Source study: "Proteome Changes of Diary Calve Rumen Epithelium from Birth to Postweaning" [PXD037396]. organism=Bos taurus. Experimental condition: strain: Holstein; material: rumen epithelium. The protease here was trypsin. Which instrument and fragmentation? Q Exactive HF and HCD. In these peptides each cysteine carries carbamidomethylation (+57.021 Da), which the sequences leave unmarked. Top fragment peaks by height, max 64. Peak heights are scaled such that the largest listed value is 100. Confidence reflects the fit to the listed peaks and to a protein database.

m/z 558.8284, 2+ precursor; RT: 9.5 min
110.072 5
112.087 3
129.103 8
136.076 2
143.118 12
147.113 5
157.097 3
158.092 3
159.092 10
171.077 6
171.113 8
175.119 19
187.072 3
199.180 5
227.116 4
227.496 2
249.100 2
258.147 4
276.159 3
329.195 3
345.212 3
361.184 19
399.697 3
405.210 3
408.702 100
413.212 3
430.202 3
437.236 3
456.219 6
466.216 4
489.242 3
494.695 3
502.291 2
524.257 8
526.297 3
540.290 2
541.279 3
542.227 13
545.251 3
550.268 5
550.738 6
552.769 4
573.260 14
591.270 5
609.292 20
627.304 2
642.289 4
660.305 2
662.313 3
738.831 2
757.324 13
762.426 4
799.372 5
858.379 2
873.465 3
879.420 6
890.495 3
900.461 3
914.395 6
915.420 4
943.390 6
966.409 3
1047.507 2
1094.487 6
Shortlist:
#1 IIQHVLHEK, 0.90
PTMs: none | Elemental formula: C51H85N15O13 | Calculated monoisotopic mass: 1115.6451 Da | Precursor error: -2.6 ppm | From protein: Transmembrane protease serine (TMPRSS11E, F1N633) | Residues: 136-144 | Taxon: Bos taurus | Observed mass: 1115.642 Da | Residues whose order the peaks leave open: H4-V5
Fragment assignments: 147.113 -> y1 | 276.159 -> y2 | 413.212 -> y3 | 526.297 -> y4 | 762.426 -> y6 | 890.495 -> y7 | 502.291 -> y8++ | 129.103 -> y1-H2O | 258.147 -> y2-H2O | 873.465 -> y7-NH3 | 437.236 -> y7-NH3++ | 199.180 -> a2 | 110.072 -> immonium H